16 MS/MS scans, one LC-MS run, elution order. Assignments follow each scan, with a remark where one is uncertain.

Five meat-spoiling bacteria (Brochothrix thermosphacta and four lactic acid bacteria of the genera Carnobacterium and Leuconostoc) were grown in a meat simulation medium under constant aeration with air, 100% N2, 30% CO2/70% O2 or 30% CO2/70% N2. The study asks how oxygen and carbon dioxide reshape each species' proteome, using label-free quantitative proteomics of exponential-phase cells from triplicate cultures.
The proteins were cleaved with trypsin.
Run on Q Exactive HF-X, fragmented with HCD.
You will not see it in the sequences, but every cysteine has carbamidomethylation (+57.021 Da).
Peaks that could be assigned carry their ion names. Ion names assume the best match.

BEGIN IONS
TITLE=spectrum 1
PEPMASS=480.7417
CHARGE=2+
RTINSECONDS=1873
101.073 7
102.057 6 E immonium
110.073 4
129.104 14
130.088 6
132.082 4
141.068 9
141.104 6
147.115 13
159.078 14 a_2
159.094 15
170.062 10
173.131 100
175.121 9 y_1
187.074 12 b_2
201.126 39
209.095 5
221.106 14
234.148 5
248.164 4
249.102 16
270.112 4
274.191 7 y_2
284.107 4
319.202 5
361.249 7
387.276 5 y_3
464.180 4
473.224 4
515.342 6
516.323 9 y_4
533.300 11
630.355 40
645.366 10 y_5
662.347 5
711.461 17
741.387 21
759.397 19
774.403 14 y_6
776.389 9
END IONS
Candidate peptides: {"GEEEEIVR": "99%"}
Error: +13.4 ppm; Bond coverage: 6 of 7; Protein: DNA mismatch repair protein MutL (mutL, A0AAW8R8T0); Taxon: Carnobacterium divergens

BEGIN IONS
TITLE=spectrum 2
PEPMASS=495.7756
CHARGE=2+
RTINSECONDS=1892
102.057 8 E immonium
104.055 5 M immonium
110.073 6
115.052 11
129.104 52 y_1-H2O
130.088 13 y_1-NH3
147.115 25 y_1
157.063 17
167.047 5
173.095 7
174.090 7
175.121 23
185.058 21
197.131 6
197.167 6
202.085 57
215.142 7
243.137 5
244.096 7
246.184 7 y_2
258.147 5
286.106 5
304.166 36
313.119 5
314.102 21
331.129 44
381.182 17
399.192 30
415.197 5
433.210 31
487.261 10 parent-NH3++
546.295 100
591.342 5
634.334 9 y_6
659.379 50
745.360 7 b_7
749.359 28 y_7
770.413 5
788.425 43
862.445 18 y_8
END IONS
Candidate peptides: {"KLDAEGMVK": "99%"}
Error: +15.2 ppm; Bond coverage: 5 of 8; Protein: Enolase (eno, A0A2R7ZY60); Taxon: Carnobacterium divergens

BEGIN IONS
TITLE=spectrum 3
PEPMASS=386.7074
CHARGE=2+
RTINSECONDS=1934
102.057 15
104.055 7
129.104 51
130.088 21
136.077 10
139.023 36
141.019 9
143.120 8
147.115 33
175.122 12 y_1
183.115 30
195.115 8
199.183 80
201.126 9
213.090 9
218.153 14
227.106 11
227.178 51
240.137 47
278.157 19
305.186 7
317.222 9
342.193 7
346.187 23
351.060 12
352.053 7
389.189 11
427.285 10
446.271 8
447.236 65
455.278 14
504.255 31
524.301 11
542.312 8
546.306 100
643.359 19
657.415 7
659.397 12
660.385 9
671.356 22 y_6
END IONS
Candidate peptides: {"TNDPAVR": "90%"}
Error: +16.5 ppm; Bond coverage: 2 of 6; Protein: Amidohydrolase (RAK27_02395, A0AAW9K251); Taxon: Carnobacterium maltaromaticum

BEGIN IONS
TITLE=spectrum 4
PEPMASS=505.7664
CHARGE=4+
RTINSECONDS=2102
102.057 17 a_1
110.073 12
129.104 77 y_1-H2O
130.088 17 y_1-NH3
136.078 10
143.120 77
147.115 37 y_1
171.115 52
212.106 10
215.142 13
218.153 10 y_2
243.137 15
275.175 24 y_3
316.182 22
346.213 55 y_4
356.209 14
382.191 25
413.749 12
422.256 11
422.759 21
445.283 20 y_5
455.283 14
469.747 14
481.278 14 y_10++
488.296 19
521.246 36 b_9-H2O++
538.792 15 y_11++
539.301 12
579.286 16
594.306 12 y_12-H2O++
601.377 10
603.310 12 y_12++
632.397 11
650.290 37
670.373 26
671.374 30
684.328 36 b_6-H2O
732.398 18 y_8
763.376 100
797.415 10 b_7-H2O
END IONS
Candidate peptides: {"EELKSDLEDTKDTAVAGAK": "99%"}
Error: +17.6 ppm; Bond coverage: 9 of 18

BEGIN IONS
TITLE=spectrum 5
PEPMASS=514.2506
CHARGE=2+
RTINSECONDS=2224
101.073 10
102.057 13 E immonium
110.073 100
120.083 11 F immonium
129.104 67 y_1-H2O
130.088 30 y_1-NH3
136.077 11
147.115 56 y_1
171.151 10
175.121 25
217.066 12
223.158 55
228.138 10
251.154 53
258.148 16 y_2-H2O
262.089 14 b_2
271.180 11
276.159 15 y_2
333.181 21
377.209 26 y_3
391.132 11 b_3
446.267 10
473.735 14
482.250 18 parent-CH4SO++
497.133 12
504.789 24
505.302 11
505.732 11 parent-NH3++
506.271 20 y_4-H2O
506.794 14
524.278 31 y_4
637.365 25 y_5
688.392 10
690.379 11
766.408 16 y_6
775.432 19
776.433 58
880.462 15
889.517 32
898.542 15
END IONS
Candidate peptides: {"M(+15.99)NELFTEK": "99%"}
Error: +17.0 ppm; Bond coverage: 6 of 7

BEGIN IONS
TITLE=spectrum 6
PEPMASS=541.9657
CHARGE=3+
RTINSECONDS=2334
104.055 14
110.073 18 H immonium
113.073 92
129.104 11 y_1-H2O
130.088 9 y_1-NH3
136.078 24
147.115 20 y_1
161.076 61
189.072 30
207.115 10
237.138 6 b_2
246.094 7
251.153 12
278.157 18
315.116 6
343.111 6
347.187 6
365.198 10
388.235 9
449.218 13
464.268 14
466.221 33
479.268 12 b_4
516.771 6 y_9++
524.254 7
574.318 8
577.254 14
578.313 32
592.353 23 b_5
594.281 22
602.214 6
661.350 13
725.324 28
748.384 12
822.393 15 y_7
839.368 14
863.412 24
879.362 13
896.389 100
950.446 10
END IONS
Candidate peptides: {"HVIEIPLSDSEKEK": "90%"}
Error: +14.6 ppm; Bond coverage: 5 of 13; Protein: L-lactate dehydrogenase (ldh, A0AAW8RA11); Taxon: Carnobacterium divergens
Looks chimeric with: GMGNMQGMMK/2 at m/z 542.73, with b_2 189.072, b_3 246.094, y_2 278.157, y_4 466.221, y_5 594.281, y_6 725.324, y_7 839.368, y_8 896.389

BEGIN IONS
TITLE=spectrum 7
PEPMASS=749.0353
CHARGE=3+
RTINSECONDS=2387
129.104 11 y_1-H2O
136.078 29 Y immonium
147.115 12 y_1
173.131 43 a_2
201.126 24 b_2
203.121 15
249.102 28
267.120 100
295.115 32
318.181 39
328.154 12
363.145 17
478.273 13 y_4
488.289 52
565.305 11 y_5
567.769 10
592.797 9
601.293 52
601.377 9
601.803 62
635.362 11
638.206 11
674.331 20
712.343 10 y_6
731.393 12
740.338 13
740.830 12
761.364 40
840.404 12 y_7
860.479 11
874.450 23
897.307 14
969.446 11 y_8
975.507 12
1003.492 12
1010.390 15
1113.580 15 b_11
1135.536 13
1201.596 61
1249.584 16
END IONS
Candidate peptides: {"TVILAHGYSGNYEQM(+15.99)SPYAK": "90%"}
Error: +14.2 ppm; Bond coverage: 8 of 19; Protein: Alpha/beta hydrolase (CKN69_12070, A0A5F0MCP8); Taxon: Carnobacterium divergens
Looks chimeric with: M(+15.99)FPTELSGGEQQR/2 at m/z 748.36, with b_2 295.115, y_6 674.331, y_7 761.364, y_8 874.450, y_9 1003.492, y_11 1201.596

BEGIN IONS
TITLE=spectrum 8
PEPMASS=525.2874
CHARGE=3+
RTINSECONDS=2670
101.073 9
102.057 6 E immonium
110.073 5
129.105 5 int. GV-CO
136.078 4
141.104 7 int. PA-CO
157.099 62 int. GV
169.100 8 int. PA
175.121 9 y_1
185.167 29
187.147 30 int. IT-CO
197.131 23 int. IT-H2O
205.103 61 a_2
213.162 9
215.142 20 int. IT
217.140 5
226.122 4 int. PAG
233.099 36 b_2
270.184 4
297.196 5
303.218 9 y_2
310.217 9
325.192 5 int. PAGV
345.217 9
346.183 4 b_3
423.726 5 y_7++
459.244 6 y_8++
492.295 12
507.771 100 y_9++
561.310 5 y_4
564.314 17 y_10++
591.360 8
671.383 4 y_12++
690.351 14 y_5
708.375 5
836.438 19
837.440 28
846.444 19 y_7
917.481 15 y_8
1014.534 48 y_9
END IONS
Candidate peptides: {"TMITLPAGVEEEKR": "99%"}
Error: +14.1 ppm; Bond coverage: 10 of 13; Protein: Cyclic di-AMP binding protein CbpA (cbpA, A0A2R7ZVN0); Taxon: Carnobacterium divergens

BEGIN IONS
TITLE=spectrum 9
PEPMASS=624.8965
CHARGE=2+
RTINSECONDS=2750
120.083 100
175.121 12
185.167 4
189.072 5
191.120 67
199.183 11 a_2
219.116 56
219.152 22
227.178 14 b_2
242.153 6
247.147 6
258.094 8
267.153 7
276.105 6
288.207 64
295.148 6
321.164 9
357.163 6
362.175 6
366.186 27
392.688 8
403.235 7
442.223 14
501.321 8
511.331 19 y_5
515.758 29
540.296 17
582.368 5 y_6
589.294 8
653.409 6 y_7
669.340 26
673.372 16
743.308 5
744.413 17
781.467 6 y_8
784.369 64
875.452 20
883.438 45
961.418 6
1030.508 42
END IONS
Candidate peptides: {"ILLQQAAPPGIK": "90%"}
Error: +14.6 ppm; Bond coverage: 5 of 11

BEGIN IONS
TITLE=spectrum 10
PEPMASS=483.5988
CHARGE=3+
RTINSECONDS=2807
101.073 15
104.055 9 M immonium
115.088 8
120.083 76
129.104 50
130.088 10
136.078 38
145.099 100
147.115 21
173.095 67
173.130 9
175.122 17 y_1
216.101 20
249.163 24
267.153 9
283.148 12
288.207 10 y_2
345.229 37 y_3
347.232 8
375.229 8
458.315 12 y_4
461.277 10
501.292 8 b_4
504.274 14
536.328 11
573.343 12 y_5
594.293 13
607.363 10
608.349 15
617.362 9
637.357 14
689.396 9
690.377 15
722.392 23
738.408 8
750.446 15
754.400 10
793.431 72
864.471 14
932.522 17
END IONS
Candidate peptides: {"KVCLIDM(+15.99)DIGLR": "90%"}
Error: +15.1 ppm; Bond coverage: 6 of 11

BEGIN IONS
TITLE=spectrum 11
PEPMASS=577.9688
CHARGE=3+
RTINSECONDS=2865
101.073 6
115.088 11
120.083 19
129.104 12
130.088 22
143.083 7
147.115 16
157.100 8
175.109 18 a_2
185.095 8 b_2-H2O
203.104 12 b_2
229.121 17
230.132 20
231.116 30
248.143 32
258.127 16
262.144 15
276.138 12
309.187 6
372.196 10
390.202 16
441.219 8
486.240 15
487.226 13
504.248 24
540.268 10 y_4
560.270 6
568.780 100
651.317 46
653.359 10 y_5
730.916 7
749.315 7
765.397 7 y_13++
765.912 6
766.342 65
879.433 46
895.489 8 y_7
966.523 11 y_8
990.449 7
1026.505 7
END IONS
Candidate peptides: {"TTTTTM(+15.99)IAEILNHNR": "90%"}
Error: +12.9 ppm; Bond coverage: 5 of 14; Protein: UDP-N-acetylmuramoylalanine--D-glutamate ligase (murD, A0AAW8REG1); Taxon: Carnobacterium divergens
Looks chimeric with: QFLDFNGADK/2 at m/z 577.79, with y_1 147.115, y_2 262.144, b_2 276.138, y_4 390.202, b_4 504.248, b_5 651.317, y_7 766.342, y_8 879.433, y_9 1026.505

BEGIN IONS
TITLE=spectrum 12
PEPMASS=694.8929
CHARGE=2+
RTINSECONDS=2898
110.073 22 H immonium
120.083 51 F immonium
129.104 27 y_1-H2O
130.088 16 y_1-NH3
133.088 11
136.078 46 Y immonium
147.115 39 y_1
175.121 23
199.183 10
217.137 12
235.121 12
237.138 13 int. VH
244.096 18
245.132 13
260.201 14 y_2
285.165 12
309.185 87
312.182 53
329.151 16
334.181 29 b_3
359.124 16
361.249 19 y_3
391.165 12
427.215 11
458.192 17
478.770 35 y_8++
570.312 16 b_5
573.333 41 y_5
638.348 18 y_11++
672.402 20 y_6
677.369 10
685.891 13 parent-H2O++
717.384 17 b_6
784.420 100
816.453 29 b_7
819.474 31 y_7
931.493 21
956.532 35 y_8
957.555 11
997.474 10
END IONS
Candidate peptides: {"IGYVHFVPDTLK": "99%"}
Error: +15.3 ppm; Bond coverage: 9 of 11

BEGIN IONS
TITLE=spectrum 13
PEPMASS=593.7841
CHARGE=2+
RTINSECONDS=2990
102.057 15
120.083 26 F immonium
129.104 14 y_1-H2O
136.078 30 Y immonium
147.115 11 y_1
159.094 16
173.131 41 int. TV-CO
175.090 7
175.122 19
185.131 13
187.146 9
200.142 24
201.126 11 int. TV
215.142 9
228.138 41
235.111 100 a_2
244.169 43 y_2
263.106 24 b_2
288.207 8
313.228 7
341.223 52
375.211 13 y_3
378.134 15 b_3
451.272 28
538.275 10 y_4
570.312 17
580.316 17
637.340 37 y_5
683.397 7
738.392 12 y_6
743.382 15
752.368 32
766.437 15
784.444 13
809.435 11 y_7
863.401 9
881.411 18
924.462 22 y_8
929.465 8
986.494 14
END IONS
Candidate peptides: {"DFDATVYMPK": "99%"}
Error: +13.5 ppm; Bond coverage: 8 of 9; Protein: 3-oxoacyl-[acyl-carrier-protein] synthase 2 (fabF, A0A2R7ZZI3); Taxon: Carnobacterium divergens
Looks chimeric with: LGYHVITLEDGEYIR/3 at m/z 593.31, with y_1 175.122, y_2 288.207, y_3 451.272, b_5 570.312, y_4 580.316, b_6 683.397, y_6 752.368, b_7 784.444, y_7 881.411

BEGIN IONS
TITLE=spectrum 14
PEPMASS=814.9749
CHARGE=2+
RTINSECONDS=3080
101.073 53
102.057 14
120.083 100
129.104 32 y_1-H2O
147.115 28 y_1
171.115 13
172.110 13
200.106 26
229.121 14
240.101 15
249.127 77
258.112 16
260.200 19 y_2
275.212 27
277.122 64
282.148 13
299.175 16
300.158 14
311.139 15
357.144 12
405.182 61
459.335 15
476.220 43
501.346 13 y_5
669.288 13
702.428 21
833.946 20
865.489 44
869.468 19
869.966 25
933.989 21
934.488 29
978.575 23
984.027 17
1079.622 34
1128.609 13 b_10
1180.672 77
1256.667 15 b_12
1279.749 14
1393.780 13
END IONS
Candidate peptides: {"RVDTLLVTDDAGILK": "90%"}
Error: +12.7 ppm; Bond coverage: 4 of 14

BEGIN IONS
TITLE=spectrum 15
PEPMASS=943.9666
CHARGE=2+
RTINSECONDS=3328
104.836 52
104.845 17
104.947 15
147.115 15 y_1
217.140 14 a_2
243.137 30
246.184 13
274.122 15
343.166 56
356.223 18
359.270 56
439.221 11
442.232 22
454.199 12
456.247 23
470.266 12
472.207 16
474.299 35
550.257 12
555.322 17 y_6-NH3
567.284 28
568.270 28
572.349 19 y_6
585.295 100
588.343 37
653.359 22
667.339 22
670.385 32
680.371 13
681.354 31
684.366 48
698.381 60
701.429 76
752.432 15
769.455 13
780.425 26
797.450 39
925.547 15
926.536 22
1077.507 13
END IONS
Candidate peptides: {"MIETELYQFCPGLASK": "60%"}

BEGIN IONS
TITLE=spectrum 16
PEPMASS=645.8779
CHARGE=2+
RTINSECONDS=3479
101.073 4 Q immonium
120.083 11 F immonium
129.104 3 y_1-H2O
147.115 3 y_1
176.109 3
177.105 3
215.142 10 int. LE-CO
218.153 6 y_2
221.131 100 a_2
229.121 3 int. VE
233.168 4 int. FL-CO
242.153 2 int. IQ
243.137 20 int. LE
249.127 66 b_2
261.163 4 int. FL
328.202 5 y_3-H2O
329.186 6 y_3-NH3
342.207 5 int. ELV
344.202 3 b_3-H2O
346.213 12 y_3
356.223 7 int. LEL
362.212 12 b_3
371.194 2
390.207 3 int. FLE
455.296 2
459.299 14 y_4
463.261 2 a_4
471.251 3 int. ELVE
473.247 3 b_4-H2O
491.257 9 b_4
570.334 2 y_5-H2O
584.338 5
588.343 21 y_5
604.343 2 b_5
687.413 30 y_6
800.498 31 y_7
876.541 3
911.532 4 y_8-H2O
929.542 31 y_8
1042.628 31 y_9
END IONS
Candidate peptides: {"TFLELVEIQAK": "99%"}
Error: +14.0 ppm; Bond coverage: 9 of 10